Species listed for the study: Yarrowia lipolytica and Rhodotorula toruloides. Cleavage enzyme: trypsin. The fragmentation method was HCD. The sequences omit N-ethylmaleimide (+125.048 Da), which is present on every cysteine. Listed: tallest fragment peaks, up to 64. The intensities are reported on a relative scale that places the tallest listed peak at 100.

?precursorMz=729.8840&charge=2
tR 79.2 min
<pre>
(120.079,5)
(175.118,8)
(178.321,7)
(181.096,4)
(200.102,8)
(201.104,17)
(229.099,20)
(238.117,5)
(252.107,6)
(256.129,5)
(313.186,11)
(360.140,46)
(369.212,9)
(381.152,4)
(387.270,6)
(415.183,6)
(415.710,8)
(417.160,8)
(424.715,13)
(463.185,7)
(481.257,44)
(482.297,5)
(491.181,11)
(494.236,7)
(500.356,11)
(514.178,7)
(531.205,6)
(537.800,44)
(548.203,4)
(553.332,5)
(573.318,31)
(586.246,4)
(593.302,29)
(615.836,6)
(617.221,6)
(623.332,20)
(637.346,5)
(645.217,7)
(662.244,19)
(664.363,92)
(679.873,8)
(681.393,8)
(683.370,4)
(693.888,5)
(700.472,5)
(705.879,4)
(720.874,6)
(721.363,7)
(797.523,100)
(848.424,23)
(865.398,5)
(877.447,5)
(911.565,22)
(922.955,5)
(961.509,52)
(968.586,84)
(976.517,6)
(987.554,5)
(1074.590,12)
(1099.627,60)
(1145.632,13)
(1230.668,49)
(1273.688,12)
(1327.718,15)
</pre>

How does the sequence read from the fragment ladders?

Precursor: m/z 729.8840; charge: 2+; neutral mass: 1457.753 Da.

Starting from water plus a proton (19.018), the y series reads from the C-terminus:
y1 175.118: +156.100 = R
y3 387.270: +212.152 = possibly L/I + V
y4 500.356: +113.086 = L/I
y6 700.472: +200.116 = possibly L/I + S, or T + V
y7 797.523: +97.051 = P
y8 911.565: +114.042 = N
y9 968.586: +57.021 = G
y10 1099.627: +131.041 = M
y11 1230.668: +131.041 = M
y12 1327.718: +97.050 = P
The gap from the last y ion to the whole peptide (MH+) is 131.04, which corresponds to M

b ladder, starting at 1.007 for a proton, read from the N-terminus:
b2 229.099: +228.092 = possibly D + L/I, or E + V, or M + P, or N + N
b3 360.140: +131.041 = M
b4 491.181: +131.041 = M
b5 548.203: +57.022 = G
b6 662.244: +114.041 = N

These steps get as far as MPMMGNP{200.116}L{212.152}R, leaving the gaps open. L stands for leucine or isoleucine, which have the same mass.

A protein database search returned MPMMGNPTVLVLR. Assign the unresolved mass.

TV weighs 200.116, for the gap of 200.116.
VL weighs 212.152, for the gap of 212.152.
Its calculated mass is 1457.756 Da, and the precursor gives 1457.753.

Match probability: 99%
Fragment ions: 175.12 = y1; 201.10 = a2; 229.10 = b2; 360.14 = b3; 387.27 = y3; 417.16 = int. PMMG; 463.19 = a4; 491.18 = b4; 500.36 = y4; 531.21 = int. PMMGN; 548.20 = b5; 615.84 = y11++; 645.22 = b6-NH3; 662.24 = b6; 664.36 = y12++; 700.47 = y6; 720.87 = precursor-H2O++; 797.52 = y7; 911.57 = y8; 968.59 = y9; 1099.63 = y10; 1230.67 = y11; 1327.72 = y12